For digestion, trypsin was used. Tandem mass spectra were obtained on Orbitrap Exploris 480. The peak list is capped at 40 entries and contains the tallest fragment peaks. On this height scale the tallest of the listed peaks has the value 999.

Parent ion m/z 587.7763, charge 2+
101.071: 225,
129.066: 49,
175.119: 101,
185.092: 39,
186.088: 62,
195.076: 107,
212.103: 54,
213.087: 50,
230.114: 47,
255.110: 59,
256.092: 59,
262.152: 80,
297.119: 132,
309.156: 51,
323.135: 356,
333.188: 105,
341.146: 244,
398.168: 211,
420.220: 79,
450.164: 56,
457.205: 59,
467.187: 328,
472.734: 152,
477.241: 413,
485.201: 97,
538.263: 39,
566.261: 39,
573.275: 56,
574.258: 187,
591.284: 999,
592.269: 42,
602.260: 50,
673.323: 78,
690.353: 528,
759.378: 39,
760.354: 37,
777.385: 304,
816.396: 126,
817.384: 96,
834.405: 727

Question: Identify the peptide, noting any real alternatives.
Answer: [Gln->pyro-Glu]-QTQGSVNGSASR, confident

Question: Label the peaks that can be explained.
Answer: 101.071 -> imm(Q) | 175.119 -> y1 | 185.092 -> a2 | 186.088 -> int. QG | 195.076 -> b2-H2O | 212.103 -> int. TQ-H2O | 213.087 -> b2 | 230.114 -> int. TQ | 262.152 -> y2 | 323.135 -> b3-H2O | 333.188 -> y3 | 341.146 -> b3 | 398.168 -> b4 | 420.220 -> y4 | 457.205 -> a5 | 467.187 -> b5-H2O | 472.734 -> y10-H2O^2 | 477.241 -> y5 | 485.201 -> b5 | 566.261 -> b6-H2O | 573.275 -> y6-H2O | 574.258 -> y6-NH3 | 591.284 -> y6 | 673.323 -> y7-NH3 | 690.353 -> y7 | 759.378 -> y8-H2O | 760.354 -> y8-NH3 | 777.385 -> y8 | 816.396 -> y9-H2O | 817.384 -> y9-NH3 | 834.405 -> y9

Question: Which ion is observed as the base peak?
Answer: Ion: y6. m/z: 591.284. Corresponds to the last 6 residues (NGSASR), charge 1+.

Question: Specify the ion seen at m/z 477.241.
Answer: That peak, m/z 477.241, is y5: the last 5 residues (GSASR), charge 1+.

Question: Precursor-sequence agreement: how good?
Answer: The theoretical m/z is 587.7760, which gives an error of +0.5 ppm.